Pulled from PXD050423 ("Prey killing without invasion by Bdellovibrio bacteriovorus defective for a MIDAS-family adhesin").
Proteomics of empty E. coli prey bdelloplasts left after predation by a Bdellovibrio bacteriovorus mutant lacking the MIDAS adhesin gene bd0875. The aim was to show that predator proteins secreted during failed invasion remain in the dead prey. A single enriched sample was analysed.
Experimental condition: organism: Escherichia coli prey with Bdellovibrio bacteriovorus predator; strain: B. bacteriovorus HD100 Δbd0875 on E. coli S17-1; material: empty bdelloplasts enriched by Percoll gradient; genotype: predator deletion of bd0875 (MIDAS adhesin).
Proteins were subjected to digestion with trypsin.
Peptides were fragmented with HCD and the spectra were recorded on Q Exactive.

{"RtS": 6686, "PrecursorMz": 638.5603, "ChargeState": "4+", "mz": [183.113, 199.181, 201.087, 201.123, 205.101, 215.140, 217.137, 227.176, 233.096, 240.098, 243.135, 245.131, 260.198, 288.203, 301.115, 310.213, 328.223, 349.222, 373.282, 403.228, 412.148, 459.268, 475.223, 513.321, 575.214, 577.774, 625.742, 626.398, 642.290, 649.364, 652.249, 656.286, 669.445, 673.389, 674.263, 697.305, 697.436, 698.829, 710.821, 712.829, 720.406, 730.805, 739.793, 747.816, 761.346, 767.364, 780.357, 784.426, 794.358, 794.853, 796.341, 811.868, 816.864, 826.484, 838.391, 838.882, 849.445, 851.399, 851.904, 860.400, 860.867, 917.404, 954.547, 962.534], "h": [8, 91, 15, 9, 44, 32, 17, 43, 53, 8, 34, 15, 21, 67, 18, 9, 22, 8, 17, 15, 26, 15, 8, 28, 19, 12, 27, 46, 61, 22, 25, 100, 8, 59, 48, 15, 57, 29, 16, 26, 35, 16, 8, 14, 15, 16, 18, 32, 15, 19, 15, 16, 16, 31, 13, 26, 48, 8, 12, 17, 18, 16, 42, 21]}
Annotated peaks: 199.181: a2, 673.389: y6, 227.176: b2, 784.426: y7-NH3, 328.223: b3, 260.198: y2, 301.115: internal GQD, 860.400: y15(2+), 373.282: y3, 811.868: y14(2+), 917.404: y16-NH3(2+), 459.268: b4, 761.346: y13(2+), 851.904: y15-H2O(2+) M+1, 310.213: b3-H2O, 475.223: internal TMIE, 851.399: y15-H2O(2+)
Best match: LLTMIEMPTGGELYYQGQDLLK with a calcium ion in place of two protons (+37.947 Da) (unlocalised)
Confidence in the match: about even
Precursor neutral mass: 2550.212 Da